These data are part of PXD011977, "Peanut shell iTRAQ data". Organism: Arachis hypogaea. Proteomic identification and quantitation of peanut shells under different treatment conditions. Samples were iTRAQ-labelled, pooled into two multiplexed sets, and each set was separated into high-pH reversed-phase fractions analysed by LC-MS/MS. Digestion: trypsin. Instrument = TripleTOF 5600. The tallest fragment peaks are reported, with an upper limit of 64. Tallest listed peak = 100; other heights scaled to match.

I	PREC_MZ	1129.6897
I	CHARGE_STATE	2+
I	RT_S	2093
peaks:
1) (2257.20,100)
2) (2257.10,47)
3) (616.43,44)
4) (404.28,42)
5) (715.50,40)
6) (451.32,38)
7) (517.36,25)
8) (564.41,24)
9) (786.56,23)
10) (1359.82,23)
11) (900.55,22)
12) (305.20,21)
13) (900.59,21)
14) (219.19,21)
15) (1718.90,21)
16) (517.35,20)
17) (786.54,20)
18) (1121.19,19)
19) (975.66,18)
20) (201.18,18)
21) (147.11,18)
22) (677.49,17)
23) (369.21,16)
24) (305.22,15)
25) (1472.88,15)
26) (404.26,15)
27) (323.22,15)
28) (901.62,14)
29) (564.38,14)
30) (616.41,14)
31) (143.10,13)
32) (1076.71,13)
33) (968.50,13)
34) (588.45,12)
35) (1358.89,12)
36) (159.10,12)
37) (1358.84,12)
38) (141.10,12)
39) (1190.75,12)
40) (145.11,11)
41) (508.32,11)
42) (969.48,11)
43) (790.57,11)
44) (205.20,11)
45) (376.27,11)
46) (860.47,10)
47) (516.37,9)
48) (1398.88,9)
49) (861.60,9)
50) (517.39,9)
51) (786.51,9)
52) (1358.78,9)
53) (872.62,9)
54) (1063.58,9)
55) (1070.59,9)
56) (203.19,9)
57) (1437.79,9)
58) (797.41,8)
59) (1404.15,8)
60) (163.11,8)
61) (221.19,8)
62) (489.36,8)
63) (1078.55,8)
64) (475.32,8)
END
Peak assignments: 451.32: y1 | 564.41: y2 | 677.49: y3 | 790.57: y4 | 861.60: y5 | 975.66: y6 | 1076.71: y7 | 1190.75: y8 | 1358.84: y10 | 1472.88: y11 | 404.28: b1 | 517.36: b2 | 616.43: b3 | 715.50: b4 | 786.54: b5 | 900.59: b6 | 1121.19: p-17^2+
Best hit: [+304.2054]-VLVVANPANTNALILK[+304.2054] - highly likely, 90%
Modifications: an iTRAQ 8-plex tag on the N-terminus and an iTRAQ 8-plex tag on K16 | Elemental formula: C89[13C]14H180N26[15N]2O27 | Share of listed intensity explained: 34% | Cleavages seen: 14 of 15 | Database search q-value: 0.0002